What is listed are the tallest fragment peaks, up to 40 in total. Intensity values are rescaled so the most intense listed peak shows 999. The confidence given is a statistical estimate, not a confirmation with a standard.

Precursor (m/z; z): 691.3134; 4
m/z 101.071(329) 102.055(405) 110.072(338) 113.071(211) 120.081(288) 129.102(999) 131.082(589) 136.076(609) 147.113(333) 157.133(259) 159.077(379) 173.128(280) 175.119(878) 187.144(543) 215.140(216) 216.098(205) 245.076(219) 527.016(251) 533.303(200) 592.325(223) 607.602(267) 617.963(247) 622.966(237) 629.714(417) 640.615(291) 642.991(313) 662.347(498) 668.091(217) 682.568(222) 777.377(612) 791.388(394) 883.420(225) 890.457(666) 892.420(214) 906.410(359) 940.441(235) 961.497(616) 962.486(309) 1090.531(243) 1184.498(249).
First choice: ASN(deam)GNARPETVTNDDEEALDEETKR
Conf.: 65%
Alternative assignments: ASNGN(deam)ARPETVTNDDEEALDEETKR - 15%; ASNGNARPETVTN(deam)DDEEALDEETKR - 10%
Same sequence; the site is what is uncertain.
From protein: RNA-binding protein 25 (RBM25, P49756)
Position in protein: 178-202
Measured neutral mass: 2761.224 Da
Peak labels (best match):
m/z 101.071(329)(n/a) 102.055(405)(imm E) 110.072(338)(n/a) 113.071(211)(n/a) 120.081(288)(n/a) 129.102(999)(n/a) 131.082(589)(a2) 136.076(609)(n/a) 147.113(333)(n/a) 157.133(259)(n/a) 159.077(379)(b2) 173.128(280)(n/a) 175.119(878)(y1) 187.144(543)(n/a) 215.140(216)(n/a) 216.098(205)(n/a) 245.076(219)(n/a) 527.016(251)(n/a) 533.303(200)(y4) 592.325(223)(n/a) 607.602(267)(n/a) 617.963(247)(n/a) 622.966(237)(n/a) 629.714(417)(n/a) 640.615(291)(n/a) 642.991(313)(n/a) 662.347(498)(y5) 668.091(217)(n/a) 682.568(222)(n/a) 777.377(612)(y6) 791.388(394)(n/a) 883.420(225)(n/a) 890.457(666)(y7) 892.420(214)(n/a) 906.410(359)(n/a) 940.441(235)(n/a) 961.497(616)(y8) 962.486(309)(n/a) 1090.531(243)(y9) 1184.498(249)(n/a).

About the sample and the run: Sample origin: Homo sapiens. Experimental condition: material: peripheral blood mononuclear cells; treatment: untreated control; extract: nuclear proteins; method: Q Exactive LC-MS/MS. The protein sample was treated with trypsin for digestion. Fragmentation was carried out by HCD.